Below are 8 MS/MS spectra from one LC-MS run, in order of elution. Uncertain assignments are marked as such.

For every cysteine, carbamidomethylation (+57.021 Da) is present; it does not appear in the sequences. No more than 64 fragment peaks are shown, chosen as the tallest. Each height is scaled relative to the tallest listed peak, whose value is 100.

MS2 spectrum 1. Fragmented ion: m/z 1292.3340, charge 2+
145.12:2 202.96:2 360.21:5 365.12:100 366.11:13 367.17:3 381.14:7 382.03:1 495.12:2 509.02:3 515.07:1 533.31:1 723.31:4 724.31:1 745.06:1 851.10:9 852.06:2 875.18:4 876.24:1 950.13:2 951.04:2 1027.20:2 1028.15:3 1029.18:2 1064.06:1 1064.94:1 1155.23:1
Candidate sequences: unidentified

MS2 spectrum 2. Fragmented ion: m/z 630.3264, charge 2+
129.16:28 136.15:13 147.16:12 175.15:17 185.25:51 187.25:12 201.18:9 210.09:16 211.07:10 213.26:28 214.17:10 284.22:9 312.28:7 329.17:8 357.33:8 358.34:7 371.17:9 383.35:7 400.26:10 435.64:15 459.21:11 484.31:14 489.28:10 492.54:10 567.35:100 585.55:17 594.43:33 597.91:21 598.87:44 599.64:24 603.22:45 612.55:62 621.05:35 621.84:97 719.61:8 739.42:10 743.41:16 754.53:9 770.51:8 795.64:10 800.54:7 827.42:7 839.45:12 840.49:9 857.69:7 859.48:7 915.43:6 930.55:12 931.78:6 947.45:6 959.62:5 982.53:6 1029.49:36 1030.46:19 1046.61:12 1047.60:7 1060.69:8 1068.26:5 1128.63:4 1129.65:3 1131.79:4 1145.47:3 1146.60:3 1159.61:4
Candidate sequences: not identified

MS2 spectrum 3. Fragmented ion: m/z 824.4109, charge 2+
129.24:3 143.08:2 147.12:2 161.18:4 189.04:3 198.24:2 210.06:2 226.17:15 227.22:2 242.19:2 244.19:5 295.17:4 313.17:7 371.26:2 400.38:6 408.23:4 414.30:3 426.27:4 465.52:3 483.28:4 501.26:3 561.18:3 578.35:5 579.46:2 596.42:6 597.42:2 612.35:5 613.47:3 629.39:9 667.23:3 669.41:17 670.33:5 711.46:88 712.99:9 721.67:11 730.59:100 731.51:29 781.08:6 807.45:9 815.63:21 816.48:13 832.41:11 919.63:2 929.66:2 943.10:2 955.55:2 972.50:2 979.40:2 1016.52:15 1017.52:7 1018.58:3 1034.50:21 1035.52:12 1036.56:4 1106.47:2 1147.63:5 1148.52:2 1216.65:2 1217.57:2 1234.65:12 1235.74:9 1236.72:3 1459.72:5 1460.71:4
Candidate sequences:
* IRGSISSNGNTGEEVK (very low)
* QDLGWESLSSDRVR (very low)
Another sequence also explains some of the peaks.
Fragment annotation for the first candidate:
mz,ion
129.24,y1-18
147.12,y1
242.19,a2
414.30,b4
596.42,b6-18
1016.52,y10-18
1034.50,y10
1035.52,y10 isotope
1216.65,y12-18
1217.57,y12-17
1234.65,y12
1235.74,y12 isotope

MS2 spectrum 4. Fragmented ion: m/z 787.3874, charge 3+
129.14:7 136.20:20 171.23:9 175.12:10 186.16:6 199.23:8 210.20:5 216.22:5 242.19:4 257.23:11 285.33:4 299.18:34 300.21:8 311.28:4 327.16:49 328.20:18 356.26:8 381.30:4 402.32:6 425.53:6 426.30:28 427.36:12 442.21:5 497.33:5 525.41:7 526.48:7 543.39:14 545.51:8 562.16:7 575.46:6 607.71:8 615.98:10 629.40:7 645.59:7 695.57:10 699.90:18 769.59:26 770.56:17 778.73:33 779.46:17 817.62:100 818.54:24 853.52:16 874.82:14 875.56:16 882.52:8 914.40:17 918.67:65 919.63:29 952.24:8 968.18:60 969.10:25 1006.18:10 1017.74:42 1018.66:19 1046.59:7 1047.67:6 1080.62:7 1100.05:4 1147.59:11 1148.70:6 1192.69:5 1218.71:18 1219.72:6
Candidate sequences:
* YYVVSDPNDDNPVNPKPGTLR (high)
PTMs: none
Molecular formula: C104H158N28O35
Monoisotopic mass: 2359.1444 Da
Bonds covered: 9 of 20
Fragment annotation:
mz,ion
136.20,imm. Y
175.12,y1
299.18,a2
327.16,b2
426.30,b3
497.33,a4
543.39,y5
545.51,y15^3
817.62,y15^2
874.82,y16^2
882.52,y8
918.67,y17^2
968.18,y18^2
1017.74,y19^2
1192.69,y11

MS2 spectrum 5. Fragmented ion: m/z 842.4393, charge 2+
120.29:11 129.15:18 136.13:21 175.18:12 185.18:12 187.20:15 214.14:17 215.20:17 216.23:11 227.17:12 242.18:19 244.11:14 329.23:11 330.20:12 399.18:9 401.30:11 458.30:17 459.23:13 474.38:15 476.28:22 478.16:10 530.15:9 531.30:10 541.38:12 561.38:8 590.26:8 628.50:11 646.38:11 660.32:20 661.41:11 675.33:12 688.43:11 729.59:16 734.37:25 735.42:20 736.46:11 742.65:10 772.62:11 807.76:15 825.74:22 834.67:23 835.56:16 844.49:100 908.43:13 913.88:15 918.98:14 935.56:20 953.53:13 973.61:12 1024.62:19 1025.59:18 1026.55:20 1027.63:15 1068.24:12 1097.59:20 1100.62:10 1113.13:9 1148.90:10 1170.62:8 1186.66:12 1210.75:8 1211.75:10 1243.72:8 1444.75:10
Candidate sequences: no peptide assigned

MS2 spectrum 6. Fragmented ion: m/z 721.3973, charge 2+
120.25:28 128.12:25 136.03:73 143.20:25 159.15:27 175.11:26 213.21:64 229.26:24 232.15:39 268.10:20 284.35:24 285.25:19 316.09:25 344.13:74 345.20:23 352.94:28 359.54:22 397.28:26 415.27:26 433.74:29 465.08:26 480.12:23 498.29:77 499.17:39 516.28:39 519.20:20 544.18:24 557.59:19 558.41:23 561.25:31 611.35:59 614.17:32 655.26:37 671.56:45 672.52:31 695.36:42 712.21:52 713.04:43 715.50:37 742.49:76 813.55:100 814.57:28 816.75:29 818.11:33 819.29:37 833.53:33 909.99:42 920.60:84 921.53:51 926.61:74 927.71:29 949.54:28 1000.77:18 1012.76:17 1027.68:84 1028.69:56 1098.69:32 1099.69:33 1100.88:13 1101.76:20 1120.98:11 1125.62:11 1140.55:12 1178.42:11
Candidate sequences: unknown

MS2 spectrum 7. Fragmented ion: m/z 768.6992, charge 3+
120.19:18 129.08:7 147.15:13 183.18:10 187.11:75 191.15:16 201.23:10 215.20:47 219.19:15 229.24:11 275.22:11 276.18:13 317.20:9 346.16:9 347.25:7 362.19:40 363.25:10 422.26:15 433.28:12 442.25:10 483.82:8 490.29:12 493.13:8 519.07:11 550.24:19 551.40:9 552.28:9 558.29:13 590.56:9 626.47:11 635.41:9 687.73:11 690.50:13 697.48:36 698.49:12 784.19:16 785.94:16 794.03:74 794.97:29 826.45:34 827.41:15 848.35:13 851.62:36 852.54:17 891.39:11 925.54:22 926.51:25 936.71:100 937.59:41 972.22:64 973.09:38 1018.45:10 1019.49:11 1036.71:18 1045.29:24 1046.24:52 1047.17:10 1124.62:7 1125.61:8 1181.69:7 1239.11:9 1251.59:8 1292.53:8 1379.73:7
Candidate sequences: no reliable match

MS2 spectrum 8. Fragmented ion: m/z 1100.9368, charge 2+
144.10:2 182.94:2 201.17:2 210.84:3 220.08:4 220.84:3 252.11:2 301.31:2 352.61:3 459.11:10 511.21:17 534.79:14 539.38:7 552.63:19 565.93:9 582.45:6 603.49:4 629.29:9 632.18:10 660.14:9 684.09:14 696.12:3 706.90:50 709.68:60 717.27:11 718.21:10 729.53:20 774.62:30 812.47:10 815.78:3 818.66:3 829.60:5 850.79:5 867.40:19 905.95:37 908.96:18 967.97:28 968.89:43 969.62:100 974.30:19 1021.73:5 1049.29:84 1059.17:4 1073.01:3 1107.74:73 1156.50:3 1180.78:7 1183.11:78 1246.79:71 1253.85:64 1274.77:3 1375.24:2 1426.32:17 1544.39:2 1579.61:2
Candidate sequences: unknown

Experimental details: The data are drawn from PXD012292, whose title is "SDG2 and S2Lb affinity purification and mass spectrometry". The sample is from Arabidopsis thaliana. Anti-GFP or anti-MYC trap immunoprecipitation from 10-day-old seedlings in modified RIPA buffer; single SDS-PAGE gel slice, in-gel trypsin/LysC digestion; nanoLC C18 100-min gradient on Orbitrap Fusion, HCD MS/MS in ion trap. Sample details: material: seedlings; time: 10 days old. Proteolysis: trypsin. Instrument used: Orbitrap Fusion. Fragment tolerance: 0.5 m/z.